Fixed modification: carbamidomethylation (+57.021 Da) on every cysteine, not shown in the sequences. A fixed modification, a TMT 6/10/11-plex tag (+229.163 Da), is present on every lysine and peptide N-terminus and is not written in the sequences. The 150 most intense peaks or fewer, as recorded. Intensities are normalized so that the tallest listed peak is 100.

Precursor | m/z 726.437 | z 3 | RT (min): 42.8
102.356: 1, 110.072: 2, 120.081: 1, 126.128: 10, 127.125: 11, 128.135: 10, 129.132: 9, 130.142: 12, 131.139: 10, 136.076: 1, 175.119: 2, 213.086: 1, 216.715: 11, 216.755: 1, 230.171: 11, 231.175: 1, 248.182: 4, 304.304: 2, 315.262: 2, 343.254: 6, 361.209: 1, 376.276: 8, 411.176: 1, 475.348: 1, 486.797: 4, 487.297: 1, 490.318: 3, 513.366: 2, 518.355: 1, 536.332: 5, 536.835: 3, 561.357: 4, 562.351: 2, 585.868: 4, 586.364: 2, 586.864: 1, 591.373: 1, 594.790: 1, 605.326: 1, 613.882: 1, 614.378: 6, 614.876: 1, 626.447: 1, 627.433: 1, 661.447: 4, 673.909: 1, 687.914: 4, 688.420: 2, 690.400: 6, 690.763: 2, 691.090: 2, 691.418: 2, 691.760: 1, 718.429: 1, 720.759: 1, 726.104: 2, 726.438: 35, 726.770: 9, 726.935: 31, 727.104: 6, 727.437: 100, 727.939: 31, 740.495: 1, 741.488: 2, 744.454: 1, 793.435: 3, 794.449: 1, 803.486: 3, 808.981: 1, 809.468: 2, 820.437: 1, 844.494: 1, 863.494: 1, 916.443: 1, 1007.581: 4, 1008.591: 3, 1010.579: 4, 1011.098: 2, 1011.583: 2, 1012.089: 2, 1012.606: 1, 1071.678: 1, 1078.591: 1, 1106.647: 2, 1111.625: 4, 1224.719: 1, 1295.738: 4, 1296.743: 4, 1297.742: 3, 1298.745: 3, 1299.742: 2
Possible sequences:
#1 KQQEVVGFLEANK, probability 0.99
Modified residues: only the fixed ones
Monoisotopic mass: 2176.2824 Da
Share of listed intensity explained: 41%
Bonds covered: 9 of 12
Protein: SH3 domain binding glutamate-rich protein (Sh3bgr, D4AAC3)
Position in protein: 19-31
Protein's organism: Rattus norvegicus
Ion assignments:
m/z 726.438: precursor^3
m/z 130.142: tag reporter
m/z 127.125: tag reporter
m/z 230.171: whole tag
m/z 126.128: tag reporter
m/z 131.139: tag reporter
m/z 128.135: tag reporter
m/z 726.770: precursor^3+i
m/z 129.132: tag reporter
m/z 376.276: y1
m/z 727.104: precursor^3+2i
m/z 690.400: y4
m/z 614.378: b7^2
m/z 536.332: b5^2
m/z 486.797: b4^2
m/z 687.914: b8^2
m/z 561.357: y3
m/z 585.868: b6^2
m/z 1007.581: y7
m/z 536.835: b5^2+i
m/z 1008.591: y7+i
m/z 490.318: y2
m/z 803.486: y5
m/z 688.420: b8^2+i
m/z 1106.647: y8
m/z 720.759: precursor-NH3^3
m/z 808.981: b10^2
m/z 844.494: b11^2
m/z 614.876: b7^2+i
m/z 120.081: imm F
m/z 487.297: b4^2+i
m/z 231.175: whole tag+i
m/z 744.454: b9^2

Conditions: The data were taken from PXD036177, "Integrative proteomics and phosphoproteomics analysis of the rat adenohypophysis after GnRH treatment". Sample origin: Rattus norvegicus. Recorded for this sample: material: adenohypophysis; multiplexed conditions: negative control and GnRH (gonadorelin) treated. The protease used was trypsin. Instrument: Q Exactive HF, HCD.